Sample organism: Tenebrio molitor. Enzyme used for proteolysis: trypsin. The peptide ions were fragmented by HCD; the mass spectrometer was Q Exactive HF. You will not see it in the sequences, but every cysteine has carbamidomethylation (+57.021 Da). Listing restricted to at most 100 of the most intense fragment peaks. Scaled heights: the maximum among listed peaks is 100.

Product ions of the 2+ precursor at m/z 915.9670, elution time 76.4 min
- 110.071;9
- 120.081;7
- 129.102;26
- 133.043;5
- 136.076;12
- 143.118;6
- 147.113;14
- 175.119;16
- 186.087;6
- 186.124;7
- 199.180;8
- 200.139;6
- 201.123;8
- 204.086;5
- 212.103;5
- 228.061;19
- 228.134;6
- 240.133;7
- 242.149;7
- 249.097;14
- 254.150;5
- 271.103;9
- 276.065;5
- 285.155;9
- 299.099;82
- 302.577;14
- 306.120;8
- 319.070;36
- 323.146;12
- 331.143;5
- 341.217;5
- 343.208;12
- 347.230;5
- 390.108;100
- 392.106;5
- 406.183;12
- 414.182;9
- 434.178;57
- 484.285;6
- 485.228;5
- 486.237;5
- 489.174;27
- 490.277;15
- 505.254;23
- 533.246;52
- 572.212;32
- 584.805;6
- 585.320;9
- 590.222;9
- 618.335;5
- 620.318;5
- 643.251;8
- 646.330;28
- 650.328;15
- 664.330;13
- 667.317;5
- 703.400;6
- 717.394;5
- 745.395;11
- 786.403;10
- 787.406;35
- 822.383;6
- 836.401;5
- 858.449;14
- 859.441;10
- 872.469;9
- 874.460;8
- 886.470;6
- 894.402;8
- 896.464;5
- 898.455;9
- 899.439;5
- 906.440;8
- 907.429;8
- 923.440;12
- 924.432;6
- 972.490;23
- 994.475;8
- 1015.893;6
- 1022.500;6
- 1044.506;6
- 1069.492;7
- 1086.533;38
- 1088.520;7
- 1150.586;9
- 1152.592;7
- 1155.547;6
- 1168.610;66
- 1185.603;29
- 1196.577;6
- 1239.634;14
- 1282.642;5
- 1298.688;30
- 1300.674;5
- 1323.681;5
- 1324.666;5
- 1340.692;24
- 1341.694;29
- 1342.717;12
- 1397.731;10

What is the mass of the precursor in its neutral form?
Neutral mass: 1829.919 Da; formula: (m/z − 1.00728) × 2.

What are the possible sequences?
[-17.0265]-QHGQVLVNNAPAEFPAR (99%)

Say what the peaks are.
y1 = 175.119 | y3 = 343.208 | y4 = 490.277 | y7 = 787.406 | y8 = 858.449 | y9 = 972.490 | y10 = 1086.533 | y11 = 1185.603 | y12 = 1298.688 | y13 = 1397.731 | b2 = 249.097 | b3 = 306.120 | b4 = 434.178 | b5 = 533.246 | b6 = 646.330 | b7 = 745.395 | b8 = 859.441 | b10 = 1044.506 | y10-NH3 = 1069.492 | a4 = 406.183 | a5 = 505.254 | a6 = 618.335 | internal-APA = 240.133 | internal-GQV = 285.155 | internal-HGQ = 323.146 | internal-QVL = 341.217 | imm H = 110.071 | imm F = 120.081